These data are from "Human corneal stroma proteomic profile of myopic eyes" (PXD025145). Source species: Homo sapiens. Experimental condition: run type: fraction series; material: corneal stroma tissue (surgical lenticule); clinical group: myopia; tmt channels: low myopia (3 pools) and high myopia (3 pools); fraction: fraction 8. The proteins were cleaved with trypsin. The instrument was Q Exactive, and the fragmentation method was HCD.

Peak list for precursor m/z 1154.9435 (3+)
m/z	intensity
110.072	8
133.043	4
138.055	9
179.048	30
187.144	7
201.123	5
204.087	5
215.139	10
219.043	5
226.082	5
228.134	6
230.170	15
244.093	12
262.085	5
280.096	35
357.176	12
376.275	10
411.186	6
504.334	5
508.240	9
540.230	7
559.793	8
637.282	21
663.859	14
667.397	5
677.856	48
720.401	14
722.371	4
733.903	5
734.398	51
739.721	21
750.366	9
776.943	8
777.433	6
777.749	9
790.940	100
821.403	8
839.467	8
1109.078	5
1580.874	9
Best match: [+229.1629]-SGNTFRPEVHLLPPPSEELALNELVTLTC[+57.0215]
Estimated confidence: 0.90
Mods: a TMT 6/10/11-plex tag on the N-terminus and carbamidomethylation on C29
Formula: C151[13C]4H249N38[15N]O48S
Calculated mass: 3461.8067 Da
Error: +0.6 ppm
Matched intensity: 76%
Bonds covered: 8 of 28
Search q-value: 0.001
Observed mass: 3461.809 Da
Interpreted peaks:
imm H: 110.072
imm C(cam): 133.043
y1+: 179.048
int TL-CO: 187.144
int VT: 201.123
int TL: 215.139
int NE-H2O: 226.082
int LN: 228.134
cleaved tag: 230.170
int NE: 244.093
y2-H2O+: 262.085
y2+: 280.096
int LNE: 357.176
int PPSE: 411.186
int PPPSE: 508.240
int PPSEE: 540.230
b8++: 559.793
int PPPSEE: 637.282
b10++: 677.856
b11++: 734.398
b12++: 790.940
b13++: 839.467
b18++: 1109.078
b12+: 1580.874